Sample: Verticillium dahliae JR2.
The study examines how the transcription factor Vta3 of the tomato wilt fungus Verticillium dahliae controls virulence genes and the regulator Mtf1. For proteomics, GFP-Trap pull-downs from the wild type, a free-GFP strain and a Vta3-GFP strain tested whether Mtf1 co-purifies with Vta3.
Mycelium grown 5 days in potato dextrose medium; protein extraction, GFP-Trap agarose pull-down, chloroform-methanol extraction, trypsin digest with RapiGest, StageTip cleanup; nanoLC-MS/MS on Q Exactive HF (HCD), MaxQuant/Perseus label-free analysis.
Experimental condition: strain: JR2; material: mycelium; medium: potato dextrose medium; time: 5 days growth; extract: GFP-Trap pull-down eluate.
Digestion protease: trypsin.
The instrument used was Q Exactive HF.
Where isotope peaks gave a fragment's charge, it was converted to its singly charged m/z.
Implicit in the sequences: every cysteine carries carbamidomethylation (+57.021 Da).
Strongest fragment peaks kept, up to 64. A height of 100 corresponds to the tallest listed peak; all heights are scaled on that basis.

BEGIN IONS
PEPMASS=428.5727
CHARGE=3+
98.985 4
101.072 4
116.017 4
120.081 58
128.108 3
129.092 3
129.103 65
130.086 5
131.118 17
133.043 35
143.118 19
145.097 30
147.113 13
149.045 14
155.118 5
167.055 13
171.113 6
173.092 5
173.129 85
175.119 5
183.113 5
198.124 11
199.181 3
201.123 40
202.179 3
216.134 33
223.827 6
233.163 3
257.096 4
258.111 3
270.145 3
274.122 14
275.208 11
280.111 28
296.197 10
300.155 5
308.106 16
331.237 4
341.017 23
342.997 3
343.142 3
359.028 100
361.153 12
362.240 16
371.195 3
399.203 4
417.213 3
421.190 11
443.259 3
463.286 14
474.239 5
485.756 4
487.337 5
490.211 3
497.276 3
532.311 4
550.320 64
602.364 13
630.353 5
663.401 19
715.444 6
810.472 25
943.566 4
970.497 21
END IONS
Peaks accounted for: 147.113 is y1 +K | 275.208 is y2 +K | 362.240 is y3 +S | 463.286 is y4 +T | 550.320 is y5 +S | 663.401 is y6 +I | 810.472 is y7 +F | 970.497 is y8 +C | 485.756 is y8++ | 201.123 is b2 +LS | 474.239 is b4 +LC | 129.103 is y1-H2O | 130.086 is y1-NH3 | 532.311 is y5-H2O | 183.113 is b2-H2O | 296.197 is b3-H2O | 173.129 is a2 | 198.124 is internal-SK-H2O | 216.134 is internal-SK | 274.122 is internal-LC | 280.111 is internal-CF-CO | 308.106 is internal-CF | 343.142 is internal-SLC-H2O | 361.153 is internal-SLC | 421.190 is internal-LCF | 120.081 is immonium F | 133.043 is immonium C(cam)
Peptide: LSLCFISTSKK
ID confidence: 0.99
Molecular formula: C57H98N14O17S
Calculated monoisotopic mass: 1282.6955 Da
Intensity explained: 64%
Bonds covered: 9 of 10
Taxon: Verticillium dahliae
Order not fixed by the main ion series: L1-S2